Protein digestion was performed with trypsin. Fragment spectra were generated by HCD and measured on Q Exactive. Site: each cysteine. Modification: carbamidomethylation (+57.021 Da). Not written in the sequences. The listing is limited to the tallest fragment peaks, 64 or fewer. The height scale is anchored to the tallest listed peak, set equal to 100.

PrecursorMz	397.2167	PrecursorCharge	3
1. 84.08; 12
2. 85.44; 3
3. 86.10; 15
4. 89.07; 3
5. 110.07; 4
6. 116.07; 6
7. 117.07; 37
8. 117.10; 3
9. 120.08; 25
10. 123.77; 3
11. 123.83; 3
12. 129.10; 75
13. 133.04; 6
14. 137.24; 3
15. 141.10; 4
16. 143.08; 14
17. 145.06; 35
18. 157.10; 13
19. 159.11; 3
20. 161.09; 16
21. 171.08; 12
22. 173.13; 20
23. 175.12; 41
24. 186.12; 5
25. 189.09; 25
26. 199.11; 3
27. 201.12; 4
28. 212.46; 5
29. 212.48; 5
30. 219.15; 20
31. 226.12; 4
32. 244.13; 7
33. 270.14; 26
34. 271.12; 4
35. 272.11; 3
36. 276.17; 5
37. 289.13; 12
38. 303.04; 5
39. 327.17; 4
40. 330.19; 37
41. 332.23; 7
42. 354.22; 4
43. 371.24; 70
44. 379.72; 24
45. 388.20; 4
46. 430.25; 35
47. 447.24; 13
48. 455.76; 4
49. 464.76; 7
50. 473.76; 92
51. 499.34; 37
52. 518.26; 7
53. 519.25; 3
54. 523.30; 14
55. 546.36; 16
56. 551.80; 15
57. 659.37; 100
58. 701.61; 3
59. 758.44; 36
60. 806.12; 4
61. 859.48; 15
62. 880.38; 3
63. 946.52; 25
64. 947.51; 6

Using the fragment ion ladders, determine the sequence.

The 3+ precursor at m/z 397.2167 corresponds to a neutral mass of 1188.628 Da.

For the y series, read from the C-terminus and start from water plus a proton (19.018):
y1 175.12: +156.10 = R
y3 371.24: +196.12 = perhaps P + V (order unknown)
y4 499.34: +128.10 = K
y5 659.37: +160.03 = C(+57.02)
y6 758.44: +99.07 = V
y7 859.48: +101.04 = T
y8 946.52: +87.04 = S
From the end of the y ladder to the whole peptide (MH+): 243.12 = perhaps D + K, or G + W, or R + S (order unknown)

Reading the b ions from the N-terminus, with a proton (1.007) as the start:
b2 145.06: +144.05 = perhaps G + S (order unknown)
b3 244.13: +99.07 = V

From these steps alone: (144.05 Da)VSTVCK(196.12 Da)R.

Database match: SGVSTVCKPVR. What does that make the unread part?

144.05: SG, 144.053 by calculation
196.12: PV, 196.121 by calculation
The peptide's calculated mass is 1188.628 Da.

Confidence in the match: high, 99%
Annotation: 84.08 -> Imm-K-NH3 | 117.07 -> a2 | 129.10 -> GV-CO internal | 133.04 -> Imm-C(cam) | 145.06 -> b2 | 157.10 -> GV internal | 161.09 -> ST-CO internal | 171.08 -> ST-H2O internal | 173.13 -> TV-CO internal | 175.12 -> y1 | 186.12 -> y3++ | 189.09 -> ST internal | 201.12 -> TV internal | 226.12 -> b3-H2O | 244.13 -> b3 | 289.13 -> CK internal | 330.19 -> y5++ | 354.22 -> y3-NH3 | 371.24 -> y3 | 379.72 -> y6++ | 388.20 -> VCK internal | 430.25 -> y7++ | 464.76 -> y8-H2O++ | 473.76 -> y8++ | 499.34 -> y4 | 523.30 -> y9++ | 551.80 -> y10++ | 659.37 -> y5 | 758.44 -> y6 | 859.48 -> y7 | 946.52 -> y8